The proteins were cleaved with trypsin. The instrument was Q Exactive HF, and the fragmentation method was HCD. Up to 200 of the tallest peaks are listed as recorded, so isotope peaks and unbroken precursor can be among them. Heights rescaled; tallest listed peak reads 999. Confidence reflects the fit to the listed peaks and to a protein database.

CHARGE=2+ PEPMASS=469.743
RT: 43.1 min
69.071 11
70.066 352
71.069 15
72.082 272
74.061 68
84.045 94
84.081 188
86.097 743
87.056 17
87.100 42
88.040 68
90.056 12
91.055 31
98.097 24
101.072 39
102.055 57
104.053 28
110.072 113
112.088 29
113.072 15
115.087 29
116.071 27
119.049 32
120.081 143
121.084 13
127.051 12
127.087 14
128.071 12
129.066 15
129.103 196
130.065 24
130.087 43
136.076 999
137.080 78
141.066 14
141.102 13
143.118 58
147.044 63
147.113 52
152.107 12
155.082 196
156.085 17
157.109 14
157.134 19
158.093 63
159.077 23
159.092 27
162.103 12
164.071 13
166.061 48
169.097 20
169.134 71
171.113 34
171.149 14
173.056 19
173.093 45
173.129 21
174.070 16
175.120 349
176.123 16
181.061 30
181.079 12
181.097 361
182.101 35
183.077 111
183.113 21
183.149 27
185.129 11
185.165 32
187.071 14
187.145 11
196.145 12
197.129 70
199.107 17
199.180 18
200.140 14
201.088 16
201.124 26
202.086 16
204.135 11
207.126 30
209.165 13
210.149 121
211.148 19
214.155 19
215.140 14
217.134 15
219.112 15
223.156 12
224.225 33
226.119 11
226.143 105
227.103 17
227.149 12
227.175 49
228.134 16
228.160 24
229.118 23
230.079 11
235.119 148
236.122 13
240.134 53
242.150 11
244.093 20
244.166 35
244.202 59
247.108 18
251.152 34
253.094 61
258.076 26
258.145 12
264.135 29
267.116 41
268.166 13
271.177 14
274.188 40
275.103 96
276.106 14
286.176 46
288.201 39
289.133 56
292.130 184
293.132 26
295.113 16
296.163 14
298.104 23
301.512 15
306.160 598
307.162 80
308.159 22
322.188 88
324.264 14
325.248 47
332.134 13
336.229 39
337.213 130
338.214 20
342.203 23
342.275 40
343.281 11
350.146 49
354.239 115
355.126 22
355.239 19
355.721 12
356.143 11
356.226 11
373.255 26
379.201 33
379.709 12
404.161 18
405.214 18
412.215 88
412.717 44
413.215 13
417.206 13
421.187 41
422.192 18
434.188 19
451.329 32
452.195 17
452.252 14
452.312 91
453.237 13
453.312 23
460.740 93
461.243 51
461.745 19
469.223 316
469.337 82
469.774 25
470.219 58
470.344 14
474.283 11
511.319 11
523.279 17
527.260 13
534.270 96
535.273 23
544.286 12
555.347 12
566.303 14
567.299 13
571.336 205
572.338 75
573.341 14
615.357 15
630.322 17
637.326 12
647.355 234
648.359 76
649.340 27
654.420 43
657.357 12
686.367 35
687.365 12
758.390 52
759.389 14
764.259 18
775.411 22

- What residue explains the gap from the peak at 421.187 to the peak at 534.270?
  They sit 113.083 apart, and that matches leucine or isoleucine (L/I) (residue mass 113.084).

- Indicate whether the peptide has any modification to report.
  No reportable modification.

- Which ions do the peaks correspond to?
  m/z 136.076: imm(Y)
m/z 86.097: imm(L/I)
m/z 306.160: y(2)
m/z 175.120: y(1)
m/z 647.355: y(5)
m/z 292.130: b(2)
m/z 275.103: b(2)-NH3
m/z 534.270: y(4)
m/z 84.045: imm(Q-NH3)
m/z 460.740: p-H2O^2
m/z 307.162: y(2) 13C
m/z 137.080: imm(Y) 13C
m/z 648.359: y(5) 13C
m/z 88.040: imm(D)
m/z 158.093: y(1)-NH3
m/z 289.133: y(2)-NH3
m/z 758.390: y(6)-NH3
m/z 461.243: p-H2O^2 13C
m/z 227.175: LL internal
m/z 87.100: imm(L/I) 13C
m/z 421.187: y(3)
m/z 101.072: imm(Q)
m/z 379.201: y(6)-H2O^2
m/z 264.135: a(2)
m/z 112.088: imm(R-NH3)
m/z 104.053: imm(M)
m/z 293.132: b(2) 13C
m/z 201.124: LD-CO internal
m/z 535.273: y(4) 13C
m/z 229.118: LD internal
m/z 342.203: LLD internal
m/z 775.411: y(6)
m/z 461.745: p-H2O^2 13C2
m/z 214.155: QL-CO internal
m/z 199.180: LL-CO internal
m/z 404.161: y(3)-NH3
m/z 405.214: b(3)
m/z 422.192: y(3) 13C
m/z 630.322: y(5)-NH3
m/z 176.123: y(1) 13C
m/z 276.106: b(2)-NH3 13C
m/z 759.389: y(6)-NH3 13C
m/z 157.109: y(1)-H2O
m/z 242.150: QL internal

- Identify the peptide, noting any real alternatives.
  YQLLDMR (99%)